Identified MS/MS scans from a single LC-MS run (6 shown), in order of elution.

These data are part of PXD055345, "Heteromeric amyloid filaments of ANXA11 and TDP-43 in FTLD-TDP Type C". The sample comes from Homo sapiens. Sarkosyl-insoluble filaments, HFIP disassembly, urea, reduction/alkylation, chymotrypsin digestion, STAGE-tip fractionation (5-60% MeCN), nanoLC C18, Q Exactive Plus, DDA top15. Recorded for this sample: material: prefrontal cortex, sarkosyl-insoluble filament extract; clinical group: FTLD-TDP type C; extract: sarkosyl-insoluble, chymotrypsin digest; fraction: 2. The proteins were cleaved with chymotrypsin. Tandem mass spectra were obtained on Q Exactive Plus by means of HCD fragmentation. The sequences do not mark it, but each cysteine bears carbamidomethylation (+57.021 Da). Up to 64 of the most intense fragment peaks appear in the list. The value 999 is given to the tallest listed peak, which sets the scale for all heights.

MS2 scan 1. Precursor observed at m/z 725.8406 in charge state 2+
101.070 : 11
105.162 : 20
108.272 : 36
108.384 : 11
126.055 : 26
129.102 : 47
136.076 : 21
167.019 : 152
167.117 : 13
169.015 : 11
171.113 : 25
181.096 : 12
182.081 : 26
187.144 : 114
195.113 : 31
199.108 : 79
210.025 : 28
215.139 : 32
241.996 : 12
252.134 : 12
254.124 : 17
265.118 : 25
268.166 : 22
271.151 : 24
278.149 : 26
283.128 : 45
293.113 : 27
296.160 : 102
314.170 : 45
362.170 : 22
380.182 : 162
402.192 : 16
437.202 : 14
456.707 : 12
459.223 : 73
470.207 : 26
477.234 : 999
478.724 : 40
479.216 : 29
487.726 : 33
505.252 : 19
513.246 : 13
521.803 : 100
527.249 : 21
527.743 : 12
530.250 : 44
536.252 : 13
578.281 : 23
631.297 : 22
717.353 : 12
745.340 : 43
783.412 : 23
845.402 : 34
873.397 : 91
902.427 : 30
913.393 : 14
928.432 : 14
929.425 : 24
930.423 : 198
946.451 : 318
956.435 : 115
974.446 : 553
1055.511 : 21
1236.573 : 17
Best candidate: NRMQTNQTPPTY
Match confidence: near certain
Elemental formula: C60H95N19O21S | Monoisotopic mass: 1449.6671 Da | Error: -0.3 ppm | Share of listed intensity explained: 74% | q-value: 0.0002 | Neutral mass: 1449.667 Da
Labelled peaks:
101.070 : 11 (imm(Q))
105.162 : 20 (?)
108.272 : 36 (?)
108.384 : 11 (?)
126.055 : 26 (?)
129.102 : 47 (?)
136.076 : 21 (imm(Y))
167.019 : 152 (?)
167.117 : 13 (int PP-CO)
169.015 : 11 (?)
171.113 : 25 (int TP-CO)
181.096 : 12 (int TP-H2O)
182.081 : 26 (y1+)
187.144 : 114 (?)
195.113 : 31 (int PP)
199.108 : 79 (int TP)
210.025 : 28 (?)
215.139 : 32 (?)
241.996 : 12 (?)
252.134 : 12 (?)
254.124 : 17 (b2-NH3+)
265.118 : 25 (y2-H2O+)
268.166 : 22 (?)
271.151 : 24 (b2+)
278.149 : 26 (int TPP-H2O)
283.128 : 45 (y2+)
293.113 : 27 (?)
296.160 : 102 (int TPP)
314.170 : 45 (?)
362.170 : 22 (y3-H2O+)
380.182 : 162 (y3+)
402.192 : 16 (b3+)
437.202 : 14 (b7++)
456.707 : 12 (?)
459.223 : 73 (y4-H2O+)
470.207 : 26 (?)
477.234 : 999 (y4+)
478.724 : 40 (b8-H2O++)
479.216 : 29 (b8-NH3++)
487.726 : 33 (b8++)
505.252 : 19 (?)
513.246 : 13 (?)
521.803 : 100 (?)
527.249 : 21 (b9-H2O++)
527.743 : 12 (b9-NH3++)
530.250 : 44 (b4+)
536.252 : 13 (b9++)
578.281 : 23 (y5+)
631.297 : 22 (b5+)
717.353 : 12 (?)
745.340 : 43 (b6+)
783.412 : 23 (?)
845.402 : 34 (a7+)
873.397 : 91 (b7+)
902.427 : 30 (?)
913.393 : 14 (?)
928.432 : 14 (?)
929.425 : 24 (?)
930.423 : 198 (?)
946.451 : 318 (a8+)
956.435 : 115 (b8-H2O+)
974.446 : 553 (b8+)
1055.511 : 21 (?)
1236.573 : 17 (?)

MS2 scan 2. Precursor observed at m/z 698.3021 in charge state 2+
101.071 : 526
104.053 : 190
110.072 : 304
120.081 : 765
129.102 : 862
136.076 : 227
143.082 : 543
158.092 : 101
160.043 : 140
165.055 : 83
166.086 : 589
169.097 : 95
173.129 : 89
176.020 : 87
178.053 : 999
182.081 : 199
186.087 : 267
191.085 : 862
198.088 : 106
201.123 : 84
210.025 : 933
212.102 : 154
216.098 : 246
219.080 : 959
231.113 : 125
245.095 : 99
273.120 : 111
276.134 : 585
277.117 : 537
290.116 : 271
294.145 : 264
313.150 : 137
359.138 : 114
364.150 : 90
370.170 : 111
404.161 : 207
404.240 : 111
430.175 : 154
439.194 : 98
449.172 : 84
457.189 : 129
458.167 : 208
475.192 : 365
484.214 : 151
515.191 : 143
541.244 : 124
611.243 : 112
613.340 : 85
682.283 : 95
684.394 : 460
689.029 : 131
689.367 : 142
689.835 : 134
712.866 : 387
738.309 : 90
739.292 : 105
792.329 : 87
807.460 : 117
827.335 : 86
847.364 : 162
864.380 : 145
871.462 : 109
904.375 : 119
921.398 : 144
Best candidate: SMANAGPNTNGSQF
Match confidence: near certain
Elemental formula: C56H86N18O22S | Monoisotopic mass: 1394.5885 Da | Error: +0.8 ppm | Share of listed intensity explained: 48% | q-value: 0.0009 | Neutral mass: 1394.590 Da
Labelled peaks:
101.071 : 526 (imm(Q))
104.053 : 190 (imm(M))
110.072 : 304 (?)
120.081 : 765 (imm(F))
129.102 : 862 (?)
136.076 : 227 (?)
143.082 : 543 (?)
158.092 : 101 (?)
160.043 : 140 (?)
165.055 : 83 (?)
166.086 : 589 (y1+)
169.097 : 95 (?)
173.129 : 89 (?)
176.020 : 87 (?)
178.053 : 999 (?)
182.081 : 199 (?)
186.087 : 267 (?)
191.085 : 862 (a2+)
198.088 : 106 (?)
201.123 : 84 (?)
210.025 : 933 (?)
212.102 : 154 (?)
216.098 : 246 (?)
219.080 : 959 (b2+)
231.113 : 125 (?)
245.095 : 99 (?)
273.120 : 111 (int TNG)
276.134 : 585 (y2-H2O+)
277.117 : 537 (y2-NH3+)
290.116 : 271 (b3+)
294.145 : 264 (y2+)
313.150 : 137 (int PNT)
359.138 : 114 (?)
364.150 : 90 (y3-NH3+)
370.170 : 111 (int GPNT)
404.161 : 207 (b4+)
404.240 : 111 (?)
430.175 : 154 (?)
439.194 : 98 (?)
449.172 : 84 (?)
457.189 : 129 (b5-H2O+)
458.167 : 208 (b5-NH3+)
475.192 : 365 (b5+)
484.214 : 151 (int PNTNG)
515.191 : 143 (b6-NH3+)
541.244 : 124 (?)
611.243 : 112 (?)
613.340 : 85 (?)
682.283 : 95 (?)
684.394 : 460 (?)
689.029 : 131 (?)
689.367 : 142 (?)
689.835 : 134 (?)
712.866 : 387 (?)
738.309 : 90 (?)
739.292 : 105 (?)
792.329 : 87 (?)
807.460 : 117 (?)
827.335 : 86 (b9-NH3+)
847.364 : 162 (y8-NH3+)
864.380 : 145 (y8+)
871.462 : 109 (?)
904.375 : 119 (y9-NH3+)
921.398 : 144 (y9+)

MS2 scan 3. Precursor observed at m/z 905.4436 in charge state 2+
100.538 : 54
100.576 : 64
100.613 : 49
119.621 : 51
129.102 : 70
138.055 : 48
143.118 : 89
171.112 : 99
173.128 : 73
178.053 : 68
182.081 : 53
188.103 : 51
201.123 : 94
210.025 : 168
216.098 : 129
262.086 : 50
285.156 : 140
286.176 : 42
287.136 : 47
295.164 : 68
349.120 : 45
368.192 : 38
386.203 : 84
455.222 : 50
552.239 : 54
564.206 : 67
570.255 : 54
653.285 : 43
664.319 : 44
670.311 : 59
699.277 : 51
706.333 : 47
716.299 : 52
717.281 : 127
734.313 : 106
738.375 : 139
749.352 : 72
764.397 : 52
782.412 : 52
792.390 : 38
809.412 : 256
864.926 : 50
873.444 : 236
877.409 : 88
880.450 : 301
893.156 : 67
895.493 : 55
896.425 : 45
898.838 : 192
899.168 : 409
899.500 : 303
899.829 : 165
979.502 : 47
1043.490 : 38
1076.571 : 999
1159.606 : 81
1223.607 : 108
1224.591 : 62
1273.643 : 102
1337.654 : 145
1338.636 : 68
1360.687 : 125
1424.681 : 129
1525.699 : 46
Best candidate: VANTSNM[Oxidation]PVAAREASIY
Match confidence: near certain
Elemental formula: C76H124N22O27S | Monoisotopic mass: 1808.8727 Da | Error: -0.0 ppm | Share of listed intensity explained: 62% | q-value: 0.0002 | Neutral mass: 1808.873 Da
Labelled peaks:
100.538 : 54 (?)
100.576 : 64 (?)
100.613 : 49 (?)
119.621 : 51 (?)
129.102 : 70 (?)
138.055 : 48 (?)
143.118 : 89 (a2+)
171.112 : 99 (b2+)
173.128 : 73 (int SI-CO)
178.053 : 68 (?)
182.081 : 53 (y1+)
188.103 : 51 (int NT-CO)
201.123 : 94 (int SI)
210.025 : 168 (?)
216.098 : 129 (int NT)
262.086 : 50 (int NM[Oxidation])
285.156 : 140 (b3+)
286.176 : 42 (?)
287.136 : 47 (int ANT)
295.164 : 68 (y2+)
349.120 : 45 (int SNM[Oxidation])
368.192 : 38 (b4-H2O+)
386.203 : 84 (b4+)
455.222 : 50 (b5-H2O+)
552.239 : 54 (?)
564.206 : 67 (?)
570.255 : 54 (b6-NH3+)
653.285 : 43 (?)
664.319 : 44 (?)
670.311 : 59 (b7-CH4SO+)
699.277 : 51 (?)
706.333 : 47 (b14-NH3++)
716.299 : 52 (b7-H2O+)
717.281 : 127 (b7-NH3+)
734.313 : 106 (b7+)
738.375 : 139 (y6+)
749.352 : 72 (b15-H2O++)
764.397 : 52 (?)
782.412 : 52 (?)
792.390 : 38 (y7-NH3+)
809.412 : 256 (y7+)
864.926 : 50 (?)
873.444 : 236 (parent-CH4SO++)
877.409 : 88 (?)
880.450 : 301 (y8+)
893.156 : 67 (?)
895.493 : 55 (?)
896.425 : 45 (?)
898.838 : 192 (?)
899.168 : 409 (?)
899.500 : 303 (?)
899.829 : 165 (?)
979.502 : 47 (?)
1043.490 : 38 (?)
1076.571 : 999 (y10+)
1159.606 : 81 (y11-CH4SO+)
1223.607 : 108 (y11+)
1224.591 : 62 (?)
1273.643 : 102 (y12-CH4SO+)
1337.654 : 145 (y12+)
1338.636 : 68 (?)
1360.687 : 125 (y13-CH4SO+)
1424.681 : 129 (y13+)
1525.699 : 46 (?)

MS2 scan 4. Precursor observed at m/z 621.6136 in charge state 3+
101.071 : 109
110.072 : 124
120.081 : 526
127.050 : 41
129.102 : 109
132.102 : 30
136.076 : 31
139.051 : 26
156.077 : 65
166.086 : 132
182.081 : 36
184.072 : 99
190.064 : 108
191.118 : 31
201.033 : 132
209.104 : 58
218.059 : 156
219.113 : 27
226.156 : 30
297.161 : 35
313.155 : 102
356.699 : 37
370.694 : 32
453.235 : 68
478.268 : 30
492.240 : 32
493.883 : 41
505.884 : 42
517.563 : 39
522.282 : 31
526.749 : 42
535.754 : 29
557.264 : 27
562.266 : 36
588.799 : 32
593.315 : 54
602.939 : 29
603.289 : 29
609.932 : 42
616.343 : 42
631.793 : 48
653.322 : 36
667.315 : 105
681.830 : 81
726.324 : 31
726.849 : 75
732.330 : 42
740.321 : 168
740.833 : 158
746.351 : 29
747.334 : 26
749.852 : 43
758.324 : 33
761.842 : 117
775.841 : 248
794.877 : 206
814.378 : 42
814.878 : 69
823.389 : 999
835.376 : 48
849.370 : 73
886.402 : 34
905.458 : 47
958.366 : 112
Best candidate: GCGPEGERDVREHAFF
Match confidence: near certain
Elemental formula: C79H115N25O26S | Monoisotopic mass: 1861.8166 Da | Error: +1.3 ppm | Share of listed intensity explained: 62% | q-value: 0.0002 | Neutral mass: 1861.819 Da
Labelled peaks:
101.071 : 109 (?)
110.072 : 124 (imm(H))
120.081 : 526 (imm(F))
127.050 : 41 (?)
129.102 : 109 (?)
132.102 : 30 (?)
136.076 : 31 (?)
139.051 : 26 (?)
156.077 : 65 (?)
166.086 : 132 (y1+)
182.081 : 36 (?)
184.072 : 99 (?)
190.064 : 108 (a2+)
191.118 : 31 (int AF-CO)
201.033 : 132 (?)
209.104 : 58 (int HA)
218.059 : 156 (b2+)
219.113 : 27 (int AF)
226.156 : 30 (?)
297.161 : 35 (?)
313.155 : 102 (y2+)
356.699 : 37 (?)
370.694 : 32 (?)
453.235 : 68 (y7++)
478.268 : 30 (?)
492.240 : 32 (?)
493.883 : 41 (?)
505.884 : 42 (?)
517.563 : 39 (?)
522.282 : 31 (?)
526.749 : 42 (?)
535.754 : 29 (?)
557.264 : 27 (?)
562.266 : 36 (?)
588.799 : 32 (y9++)
593.315 : 54 (?)
602.939 : 29 (?)
603.289 : 29 (?)
609.932 : 42 (?)
616.343 : 42 (?)
631.793 : 48 (?)
653.322 : 36 (y10++)
667.315 : 105 (?)
681.830 : 81 (y11++)
726.324 : 31 (?)
726.849 : 75 (?)
732.330 : 42 (?)
740.321 : 168 (b13++)
740.833 : 158 (?)
746.351 : 29 (y12++)
747.334 : 26 (?)
749.852 : 43 (?)
758.324 : 33 (?)
761.842 : 117 (?)
775.841 : 248 (b14++)
794.877 : 206 (y13++)
814.378 : 42 (y14-H2O++)
814.878 : 69 (y14-NH3++)
823.389 : 999 (y14++)
835.376 : 48 (?)
849.370 : 73 (b15++)
886.402 : 34 (?)
905.458 : 47 (y7+)
958.366 : 112 (b9+)

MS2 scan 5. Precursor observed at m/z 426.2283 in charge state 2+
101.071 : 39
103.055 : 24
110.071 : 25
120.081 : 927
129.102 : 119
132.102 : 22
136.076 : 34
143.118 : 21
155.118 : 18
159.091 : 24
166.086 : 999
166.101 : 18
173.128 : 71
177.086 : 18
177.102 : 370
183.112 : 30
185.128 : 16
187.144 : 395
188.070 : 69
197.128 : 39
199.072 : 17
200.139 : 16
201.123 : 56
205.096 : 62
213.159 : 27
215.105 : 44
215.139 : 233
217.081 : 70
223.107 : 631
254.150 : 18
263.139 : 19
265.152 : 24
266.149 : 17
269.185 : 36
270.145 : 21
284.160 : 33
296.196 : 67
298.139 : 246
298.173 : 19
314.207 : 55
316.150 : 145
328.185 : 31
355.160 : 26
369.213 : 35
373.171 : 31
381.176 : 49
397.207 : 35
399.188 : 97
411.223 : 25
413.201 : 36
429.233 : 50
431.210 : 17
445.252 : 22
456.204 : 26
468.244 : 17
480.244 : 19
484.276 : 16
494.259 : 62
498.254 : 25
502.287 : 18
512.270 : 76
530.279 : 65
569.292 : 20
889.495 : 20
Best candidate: TIVDTVGF
Match confidence: near certain
Elemental formula: C39H62N8O13 | Monoisotopic mass: 850.4436 Da | Error: -1.9 ppm | Share of listed intensity explained: 73% | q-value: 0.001 | Neutral mass: 850.442 Da
Labelled peaks:
101.071 : 39 (?)
103.055 : 24 (?)
110.071 : 25 (?)
120.081 : 927 (imm(F))
129.102 : 119 (?)
132.102 : 22 (?)
136.076 : 34 (?)
143.118 : 21 (?)
155.118 : 18 (?)
159.091 : 24 (?)
166.086 : 999 (y1+)
166.101 : 18 (?)
173.128 : 71 (int TV-CO)
177.086 : 18 (?)
177.102 : 370 (?)
183.112 : 30 (int TV-H2O)
185.128 : 16 (?)
187.144 : 395 (a2+)
188.070 : 69 (?)
197.128 : 39 (b2-H2O+)
199.072 : 17 (int DT-H2O)
200.139 : 16 (?)
201.123 : 56 (int TV)
205.096 : 62 (y2-H2O+)
213.159 : 27 (int IV)
215.105 : 44 (?)
215.139 : 233 (b2+)
217.081 : 70 (int DT)
223.107 : 631 (y2+)
254.150 : 18 (?)
263.139 : 19 (?)
265.152 : 24 (?)
266.149 : 17 (?)
269.185 : 36 (?)
270.145 : 21 (?)
284.160 : 33 (?)
296.196 : 67 (b3-H2O+)
298.139 : 246 (int VDT-H2O)
298.173 : 19 (?)
314.207 : 55 (b3+)
316.150 : 145 (int VDT)
328.185 : 31 (int IVD)
355.160 : 26 (?)
369.213 : 35 (?)
373.171 : 31 (int DTVG)
381.176 : 49 (?)
397.207 : 35 (?)
399.188 : 97 (?)
411.223 : 25 (b4-H2O+)
413.201 : 36 (?)
429.233 : 50 (b4+)
431.210 : 17 (?)
445.252 : 22 (?)
456.204 : 26 (?)
468.244 : 17 (?)
480.244 : 19 (?)
484.276 : 16 (?)
494.259 : 62 (?)
498.254 : 25 (?)
502.287 : 18 (a5+)
512.270 : 76 (b5-H2O+)
530.279 : 65 (b5+)
569.292 : 20 (?)
889.495 : 20 (?)

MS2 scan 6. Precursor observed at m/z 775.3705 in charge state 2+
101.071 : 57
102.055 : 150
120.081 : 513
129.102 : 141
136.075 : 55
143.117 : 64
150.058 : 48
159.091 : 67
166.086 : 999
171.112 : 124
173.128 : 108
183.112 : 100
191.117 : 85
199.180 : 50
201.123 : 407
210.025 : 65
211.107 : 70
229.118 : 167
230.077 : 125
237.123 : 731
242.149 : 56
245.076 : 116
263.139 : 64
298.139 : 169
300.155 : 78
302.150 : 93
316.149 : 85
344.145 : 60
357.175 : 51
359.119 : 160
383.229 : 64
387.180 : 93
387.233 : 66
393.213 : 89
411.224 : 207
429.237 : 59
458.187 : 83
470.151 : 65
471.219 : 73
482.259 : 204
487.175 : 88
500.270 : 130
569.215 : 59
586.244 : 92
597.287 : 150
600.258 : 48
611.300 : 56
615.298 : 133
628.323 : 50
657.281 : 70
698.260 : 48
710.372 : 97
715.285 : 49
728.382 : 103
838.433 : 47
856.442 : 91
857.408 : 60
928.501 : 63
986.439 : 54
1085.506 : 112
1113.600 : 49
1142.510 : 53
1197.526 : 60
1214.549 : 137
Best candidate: EVSLADLQNDEVAF
Match confidence: near certain
Elemental formula: C67H104N16O26 | Monoisotopic mass: 1548.7308 Da | Error: -2.8 ppm | Share of listed intensity explained: 75% | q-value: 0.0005 | Neutral mass: 1548.726 Da
Labelled peaks:
101.071 : 57 (imm(Q))
102.055 : 150 (a1+)
120.081 : 513 (imm(F))
129.102 : 141 (?)
136.075 : 55 (?)
143.117 : 64 (int VA-CO)
150.058 : 48 (?)
159.091 : 67 (?)
166.086 : 999 (y1+)
171.112 : 124 (int VA)
173.128 : 108 (?)
183.112 : 100 (?)
191.117 : 85 (?)
199.180 : 50 (?)
201.123 : 407 (a2+)
210.025 : 65 (?)
211.107 : 70 (b2-H2O+)
229.118 : 167 (b2+)
230.077 : 125 (int ND)
237.123 : 731 (y2+)
242.149 : 56 (int LQ)
245.076 : 116 (int DE)
263.139 : 64 (?)
298.139 : 169 (b3-H2O+)
300.155 : 78 (int LAD)
302.150 : 93 (?)
316.149 : 85 (b3+)
344.145 : 60 (int DEV)
357.175 : 51 (int DLQ)
359.119 : 160 (int NDE)
383.229 : 64 (?)
387.180 : 93 (?)
387.233 : 66 (?)
393.213 : 89 (?)
411.224 : 207 (b4-H2O+)
429.237 : 59 (b4+)
458.187 : 83 (int NDEV)
470.151 : 65 (?)
471.219 : 73 (int DLQN)
482.259 : 204 (b5-H2O+)
487.175 : 88 (int QNDE)
500.270 : 130 (b5+)
569.215 : 59 (?)
586.244 : 92 (?)
597.287 : 150 (b6-H2O+)
600.258 : 48 (?)
611.300 : 56 (?)
615.298 : 133 (b6+)
628.323 : 50 (?)
657.281 : 70 (?)
698.260 : 48 (?)
710.372 : 97 (b7-H2O+)
715.285 : 49 (?)
728.382 : 103 (b7+)
838.433 : 47 (b8-H2O+)
856.442 : 91 (b8+)
857.408 : 60 (?)
928.501 : 63 (?)
986.439 : 54 (?)
1085.506 : 112 (b10+)
1113.600 : 49 (?)
1142.510 : 53 (?)
1197.526 : 60 (b11-NH3+)
1214.549 : 137 (b11+)